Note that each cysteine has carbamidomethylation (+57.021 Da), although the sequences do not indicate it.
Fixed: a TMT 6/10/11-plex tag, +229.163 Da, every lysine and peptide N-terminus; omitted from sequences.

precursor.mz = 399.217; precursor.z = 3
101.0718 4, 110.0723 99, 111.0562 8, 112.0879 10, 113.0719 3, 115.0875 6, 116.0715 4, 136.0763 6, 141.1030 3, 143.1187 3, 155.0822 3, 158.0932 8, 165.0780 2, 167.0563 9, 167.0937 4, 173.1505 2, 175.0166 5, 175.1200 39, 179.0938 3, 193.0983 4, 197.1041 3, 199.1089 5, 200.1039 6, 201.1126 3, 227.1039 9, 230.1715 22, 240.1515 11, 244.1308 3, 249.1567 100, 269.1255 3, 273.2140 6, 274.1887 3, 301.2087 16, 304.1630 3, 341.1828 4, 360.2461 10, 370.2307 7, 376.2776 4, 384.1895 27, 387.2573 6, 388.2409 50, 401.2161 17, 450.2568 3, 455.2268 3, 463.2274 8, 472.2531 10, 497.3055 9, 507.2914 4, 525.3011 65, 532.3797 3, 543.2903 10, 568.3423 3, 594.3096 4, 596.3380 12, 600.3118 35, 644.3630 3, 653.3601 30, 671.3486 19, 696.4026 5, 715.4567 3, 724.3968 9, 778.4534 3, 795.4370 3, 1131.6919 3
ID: ASHAGAAPER
Probability correct: 99%
Mods: only the fixed ones; Intensity explained: 70%; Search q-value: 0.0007; Protein: M20/M25/M40 family metallo-hydrolase (H16_B1105, Q0K278); Protein positions: 230-239; Residues the ladder does not order: none
Peak labels: 110.0723 [imm. H], 112.0879 [imm. R-NH3], 158.0932 [y1-NH3], 175.1200 [y1], 199.1089 [internal-PE-CO], 200.1039 [internal-AGA], 201.1126 [y3 2+], 227.1039 [internal-PE], 230.1715 [tag ion], 273.2140 [a1], 301.2087 [b1], 304.1630 [y2], 360.2461 [a2], 370.2307 [b2-H2O], 384.1895 [y3-NH3], 388.2409 [b2], 401.2161 [y3], 455.2268 [y4-NH3], 472.2531 [y4], 497.3055 [a3], 507.2914 [b3-H2O], 525.3011 [b3], 543.2903 [y5], 568.3423 [a4], 596.3380 [b4], 600.3118 [y6], 653.3601 [b5], 671.3486 [y7], 696.4026 [a6], 724.3968 [b6], 795.4370 [b7]

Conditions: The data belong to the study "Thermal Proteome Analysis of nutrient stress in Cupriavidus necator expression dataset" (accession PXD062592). In terms of species, the sample is from Cupriavidus necator H16. Sample conditions: strain: H16; material: cells. Proteins were digested with trypsin. The measurements were made on Q Exactive. Peaks come from MaxQuant's processed lists, in which most multiply charged fragments are given as 1+.